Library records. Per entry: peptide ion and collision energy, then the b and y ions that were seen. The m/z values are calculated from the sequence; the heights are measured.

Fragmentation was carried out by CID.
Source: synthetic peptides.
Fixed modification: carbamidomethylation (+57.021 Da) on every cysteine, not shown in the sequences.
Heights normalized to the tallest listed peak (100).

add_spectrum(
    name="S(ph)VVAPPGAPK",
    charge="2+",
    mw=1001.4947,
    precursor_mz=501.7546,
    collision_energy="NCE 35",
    ms2={856.3964: (6, "b9"), 759.3437: (7, "b8"), 736.4352: (20, "y8"), 637.3668: (100, "y7"), 566.3297: (88, "y6"), 469.2769: (4, "y5"), 437.1796: (48, "b4"), 418.2554: (3, "y9^2"), 372.2242: (2, "y4"), 368.7213: (7, "y8^2"), 366.1425: (88, "b3"), 315.2027: (1, "y3"), 267.0740: (10, "b2"), 244.1656: (9, "y2"), 147.1128: (2, "y1")}
)

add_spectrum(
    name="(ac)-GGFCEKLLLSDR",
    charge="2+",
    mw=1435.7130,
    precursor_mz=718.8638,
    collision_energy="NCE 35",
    ms2={1280.6667: (2, "y10"), 1262.6085: (16, "b11"), 1147.5817: (1, "b10"), 1133.5983: (29, "y9"), 1060.5496: (10, "b9"), 973.5677: (45, "y8"), 947.4655: (25, "b8"), 844.5251: (67, "y7"), 834.3815: (40, "b7"), 721.2974: (1, "b6"), 669.3477: (28, "y11^2"), 640.8370: (19, "y10^2"), 631.8079: (2, "b11^2"), 603.3461: (100, "y5"), 593.2025: (6, "b5"), 567.3028: (24, "y9^2"), 530.7784: (2, "b9^2"), 490.2620: (68, "y4"), 474.2364: (1, "b8^2"), 464.1598: (10, "b4"), 422.7662: (4, "y7^2"), 377.1779: (36, "y3"), 358.7187: (2, "y6^2"), 304.1292: (24, "b3"), 290.1459: (18, "y2")}
)

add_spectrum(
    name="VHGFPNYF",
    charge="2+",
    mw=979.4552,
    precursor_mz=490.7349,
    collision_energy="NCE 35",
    ms2={815.3835: (100, "b7"), 744.3351: (1, "y6"), 687.3137: (2, "y5"), 652.3202: (29, "b6"), 540.2453: (17, "y4"), 538.2772: (3, "b5"), 443.1925: (3, "y3"), 441.2245: (32, "b4"), 408.1954: (68, "b7^2"), 329.1496: (17, "y2"), 326.6637: (2, "b6^2"), 294.1561: (2, "b3"), 237.1346: (2, "b2"), 166.0863: (27, "y1")}
)

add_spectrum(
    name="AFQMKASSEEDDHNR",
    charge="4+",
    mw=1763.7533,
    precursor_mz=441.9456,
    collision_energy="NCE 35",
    ms2={612.7637: (1, "b11^2"), 580.2341: (4, "y10^2"), 565.2460: (19, "y14^3"), 555.2502: (2, "b10^2"), 544.7156: (5, "y9^2"), 516.2232: (100, "y13^3"), 501.1996: (4, "y8^2"), 473.5370: (25, "y12^3"), 429.8568: (10, "y11^3"), 393.1623: (2, "y6^2"), 387.1585: (4, "y10^3"), 382.6916: (3, "b7^2"), 363.4795: (1, "y9^3"), 347.1714: (3, "b3"), 328.6410: (1, "y5^2"), 271.1275: (3, "y4^2"), 219.1128: (10, "b2"), 213.6140: (1, "y3^2")}
)

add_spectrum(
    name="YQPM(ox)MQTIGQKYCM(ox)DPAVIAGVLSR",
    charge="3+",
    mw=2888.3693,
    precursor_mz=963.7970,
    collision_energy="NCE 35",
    ms2={1299.6310: (100, "y23^2"), 1194.5282: (3, "b10"), 1177.5869: (8, "y21^2"), 1144.5145: (3, "b19^2"), 1112.0667: (8, "y20^2"), 1097.6313: (3, "y11"), 1087.9725: (5, "b18^2"), 1048.0374: (14, "y19^2"), 1009.4482: (5, "b8"), 997.5135: (8, "y18^2"), 982.6044: (22, "y10"), 954.3934: (11, "b15^2"), 940.9715: (27, "y17^2"), 912.4608: (3, "y16^2"), 896.3641: (3, "b7"), 885.5516: (5, "y9"), 848.4315: (8, "y15^2"), 814.5145: (5, "y8"), 784.3840: (3, "y14^2"), 715.4461: (8, "y7"), 602.3621: (5, "y6"), 531.3250: (3, "y5"), 292.1292: (3, "b2")}
)

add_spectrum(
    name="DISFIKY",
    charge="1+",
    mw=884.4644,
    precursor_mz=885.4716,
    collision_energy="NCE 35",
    ms2={770.4447: (56, "y6"), 704.3978: (22, "b6"), 657.3607: (36, "y5"), 576.3028: (93, "b5"), 570.3286: (13, "y4"), 463.2187: (100, "b4"), 423.2602: (24, "y3"), 316.1503: (13, "b3"), 310.1761: (47, "y2")}
)

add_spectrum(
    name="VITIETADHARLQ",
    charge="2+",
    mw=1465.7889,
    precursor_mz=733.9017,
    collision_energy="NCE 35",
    ms2={1320.7271: (15, "b12"), 1254.6437: (15, "y11"), 1207.6429: (15, "b11"), 1153.5961: (8, "y10"), 1051.5419: (23, "b10"), 1040.5120: (38, "y9"), 980.5048: (15, "b9"), 911.4694: (46, "y8"), 810.4217: (31, "y7"), 739.3846: (15, "y6"), 684.3675: (15, "y12^2"), 660.8671: (62, "b12^2"), 627.8255: (100, "y11^2"), 624.3576: (54, "y5"), 604.3251: (77, "b11^2"), 577.3016: (23, "y10^2"), 520.7596: (15, "y9^2"), 487.2987: (23, "y4"), 416.2616: (23, "y3")}
)

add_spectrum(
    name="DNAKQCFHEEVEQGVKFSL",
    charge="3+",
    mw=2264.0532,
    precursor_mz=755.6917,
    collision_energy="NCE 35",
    ms2={1358.5793: (3, "b11"), 1264.6420: (8, "y11"), 1259.5110: (3, "b10"), 1135.5994: (9, "y10"), 1130.4684: (4, "b9"), 1075.5204: (2, "y18^2"), 1067.4866: (17, "b18^2"), 1023.9705: (19, "b17^2"), 1018.4990: (27, "y17^2"), 1006.5568: (17, "y9"), 1001.4258: (11, "b8"), 982.9803: (18, "y16^2"), 950.4363: (53, "b16^2"), 918.9329: (11, "y15^2"), 907.4883: (17, "y8"), 886.3889: (100, "b15^2"), 864.3669: (12, "b7"), 854.9036: (11, "y14^2"), 836.8546: (39, "b14^2"), 808.3439: (26, "b13^2"), 778.4457: (7, "y7"), 774.8883: (4, "y13^2"), 744.3146: (46, "b12^2"), 717.2985: (94, "b6"), 701.3541: (19, "y12^2"), 679.7933: (17, "b11^2"), 650.3872: (18, "y6"), 632.8246: (11, "y11^2"), 630.2591: (33, "b10^2"), 593.3657: (7, "y5"), 568.3033: (2, "y10^2"), 565.7378: (12, "b9^2"), 557.2678: (10, "b5"), 501.2165: (11, "b8^2"), 494.2973: (25, "y4"), 432.6871: (4, "b7^2"), 429.2092: (3, "b4"), 389.7265: (4, "y7^2"), 366.2024: (9, "y3"), 359.1529: (2, "b6^2"), 325.6972: (2, "y6^2"), 301.1143: (5, "b3"), 297.1865: (2, "y5^2"), 230.0771: (2, "b2"), 219.1339: (1, "y2")}
)

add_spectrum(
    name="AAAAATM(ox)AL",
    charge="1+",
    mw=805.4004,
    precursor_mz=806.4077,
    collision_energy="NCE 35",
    ms2={675.3130: (100, "b8"), 664.3334: (24, "y7"), 604.2759: (55, "b7"), 593.2963: (33, "y6"), 522.2592: (24, "y5"), 457.2405: (10, "b6"), 451.2221: (33, "y4"), 356.1928: (3, "b5"), 350.1744: (6, "y3"), 285.1557: (2, "b4")}
)

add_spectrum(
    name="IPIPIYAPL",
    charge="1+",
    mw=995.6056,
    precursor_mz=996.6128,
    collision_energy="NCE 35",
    ms2={883.5287: (5, "y8"), 865.5182: (4, "b8"), 786.4760: (4, "y7"), 768.4655: (100, "b7"), 697.4283: (20, "b6"), 673.3920: (47, "y6"), 534.3650: (11, "b5"), 463.2551: (1, "y4"), 421.2809: (12, "b4"), 324.2282: (2, "b3")}
)

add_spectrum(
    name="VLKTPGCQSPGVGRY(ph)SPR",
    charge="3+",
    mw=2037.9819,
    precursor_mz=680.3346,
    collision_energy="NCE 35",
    ms2={971.4459: (1, "y8"), 914.4244: (20, "y7"), 849.8745: (39, "y15^2"), 840.9000: (19, "b15^2"), 799.3507: (100, "y14^2"), 750.8243: (14, "y13^2"), 722.3136: (1, "y12^2"), 642.2983: (1, "y11^2"), 641.3347: (1, "b13^2"), 578.2690: (1, "y10^2"), 534.7529: (3, "y9^2"), 442.3024: (14, "b4"), 341.2547: (4, "b3")}
)

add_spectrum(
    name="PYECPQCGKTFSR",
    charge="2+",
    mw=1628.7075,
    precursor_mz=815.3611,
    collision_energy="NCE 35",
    ms2={1532.6621: (2, "y12"), 1455.6031: (4, "b12"), 1369.5988: (11, "y11"), 1368.5712: (3, "b11"), 1240.5562: (34, "y10"), 1221.5027: (2, "b10"), 1120.4551: (10, "b9"), 1080.5255: (100, "y9"), 992.3600: (2, "b8"), 983.4727: (5, "y8"), 935.3386: (3, "b7"), 855.4141: (12, "y7"), 775.3079: (6, "b6"), 766.8347: (21, "y12^2"), 695.3835: (15, "y6"), 685.3030: (30, "y11^2"), 684.7892: (1, "b11^2"), 647.2494: (2, "b5"), 638.3621: (4, "y5"), 620.7817: (26, "y10^2"), 611.2550: (11, "b10^2"), 550.1966: (18, "b4"), 540.7664: (10, "y9^2"), 510.2671: (12, "y4"), 492.2400: (2, "y8^2"), 409.2194: (5, "y3"), 390.1660: (13, "b3"), 262.1510: (1, "y2"), 261.1234: (9, "b2")}
)

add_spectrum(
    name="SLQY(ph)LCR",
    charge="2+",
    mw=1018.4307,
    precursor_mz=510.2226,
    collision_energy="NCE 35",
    ms2={845.3263: (4, "b6"), 819.3219: (30, "y5"), 691.2633: (39, "y4"), 685.2957: (5, "b5"), 572.2116: (8, "b4"), 466.7066: (6, "y6^2"), 448.2337: (13, "y3"), 410.1646: (100, "y5^2"), 335.1496: (8, "y2"), 329.1819: (5, "b3"), 201.1234: (9, "b2"), 175.1190: (3, "y1")}
)

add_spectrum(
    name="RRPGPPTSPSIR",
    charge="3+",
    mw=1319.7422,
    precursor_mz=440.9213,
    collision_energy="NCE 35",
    ms2={1033.5537: (2, "b10"), 1008.5472: (8, "y10"), 854.4730: (6, "y8"), 757.4203: (27, "y7"), 661.3893: (6, "b6"), 660.3675: (19, "y6"), 582.8278: (17, "y11^2"), 573.8226: (50, "b11^2"), 559.3198: (100, "y5"), 517.2805: (74, "b10^2"), 504.7773: (8, "y10^2"), 473.7645: (10, "b9^2"), 472.2878: (41, "y4"), 467.2837: (7, "b4"), 427.7402: (23, "y8^2"), 425.2381: (17, "b8^2"), 410.2623: (4, "b3"), 381.7221: (2, "b7^2"), 379.2138: (4, "y7^2"), 375.2350: (10, "y3"), 331.1983: (2, "b6^2"), 313.2095: (6, "b2"), 288.2030: (2, "y2"), 282.6719: (4, "b5^2"), 280.1635: (3, "y5^2"), 236.6475: (8, "y4^2"), 234.1455: (9, "b4^2"), 175.1190: (43, "y1"), 157.1084: (6, "b2^2")}
)